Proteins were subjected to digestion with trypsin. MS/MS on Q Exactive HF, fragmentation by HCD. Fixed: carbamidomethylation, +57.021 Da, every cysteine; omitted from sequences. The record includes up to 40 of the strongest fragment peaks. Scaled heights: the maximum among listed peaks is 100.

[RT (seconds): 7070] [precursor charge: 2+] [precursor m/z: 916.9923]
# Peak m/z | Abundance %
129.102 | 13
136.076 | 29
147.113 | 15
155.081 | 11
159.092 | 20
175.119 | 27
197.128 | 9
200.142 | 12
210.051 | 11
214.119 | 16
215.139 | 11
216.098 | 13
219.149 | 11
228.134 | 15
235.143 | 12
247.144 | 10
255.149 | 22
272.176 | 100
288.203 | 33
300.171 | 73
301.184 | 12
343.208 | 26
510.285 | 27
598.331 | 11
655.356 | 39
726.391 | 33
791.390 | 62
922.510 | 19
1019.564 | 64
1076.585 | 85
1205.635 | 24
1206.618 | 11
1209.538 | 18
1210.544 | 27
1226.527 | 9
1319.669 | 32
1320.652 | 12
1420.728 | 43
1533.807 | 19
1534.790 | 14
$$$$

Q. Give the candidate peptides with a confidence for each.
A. WIITNEGPPVAGPSAPAR (very strong, 99%)

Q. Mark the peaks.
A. int(GP) (155.081), imm W (159.092), y1 (175.119), int(PV) (197.128), int(IT) (215.139), int(TN) (216.098), int(VAG) (228.134), a2 (272.176), b2 (300.171), y3 (343.208), y11(2+) (510.285), y6 (598.331), y7 (655.356), y8 (726.391), y10 (922.510), y11 (1019.564), y12 (1076.585), y13 (1205.635), y14 (1319.669), y15 (1420.728), y16 (1533.807)

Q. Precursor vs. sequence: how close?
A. Computed m/z 916.9863, giving +6.5 ppm error.

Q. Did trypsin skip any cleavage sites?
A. None were missed.

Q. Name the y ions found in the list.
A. y1, y3, y6, y7, y8, y10, y11, y12, y13, y14, y15 and y16.